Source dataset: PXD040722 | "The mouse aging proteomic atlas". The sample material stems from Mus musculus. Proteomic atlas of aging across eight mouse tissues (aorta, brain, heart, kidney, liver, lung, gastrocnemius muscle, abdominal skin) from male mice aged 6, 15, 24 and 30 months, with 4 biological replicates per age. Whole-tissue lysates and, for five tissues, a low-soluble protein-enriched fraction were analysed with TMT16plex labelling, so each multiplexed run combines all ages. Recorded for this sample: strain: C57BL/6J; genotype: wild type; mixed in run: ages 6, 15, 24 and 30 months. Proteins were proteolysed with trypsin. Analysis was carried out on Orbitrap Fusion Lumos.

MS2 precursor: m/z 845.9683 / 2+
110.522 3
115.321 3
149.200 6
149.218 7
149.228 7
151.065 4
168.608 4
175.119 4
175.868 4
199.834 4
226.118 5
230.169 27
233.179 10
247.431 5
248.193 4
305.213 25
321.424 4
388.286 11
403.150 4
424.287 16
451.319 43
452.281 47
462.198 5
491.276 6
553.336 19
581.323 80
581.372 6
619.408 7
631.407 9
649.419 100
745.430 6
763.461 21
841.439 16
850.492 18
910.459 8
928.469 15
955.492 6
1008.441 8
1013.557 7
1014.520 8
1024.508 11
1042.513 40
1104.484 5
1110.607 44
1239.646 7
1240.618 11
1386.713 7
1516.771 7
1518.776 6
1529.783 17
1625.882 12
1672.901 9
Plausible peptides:
1. [+304.2071]-FEPYSNPTK[+304.2071] (confidence 0.99)
Formula: C66[13C]14H121N13[15N]4O22
Error: -0.2 ppm
Share of listed intensity explained: 69%
Cleavages seen: 7 of 8
Species: Mus musculus
Order not fixed by the main ion series: P7-T8
Labelled peaks: 305.213 -> intact tag; 424.287 -> a1+; 451.319 -> y1+; 452.281 -> b1+; 462.198 -> internal PYSN; 581.323 -> b2+; 631.407 -> y3-H2O+; 649.419 -> y3+; 763.461 -> y4+; 841.439 -> b4+; 850.492 -> y5+; 910.459 -> b5-H2O+; 928.469 -> b5+; 1013.557 -> y6+; 1014.520 -> a6+; 1024.508 -> b6-H2O+; 1042.513 -> b6+; 1110.607 -> y7+; 1239.646 -> y8+; 1240.618 -> b8+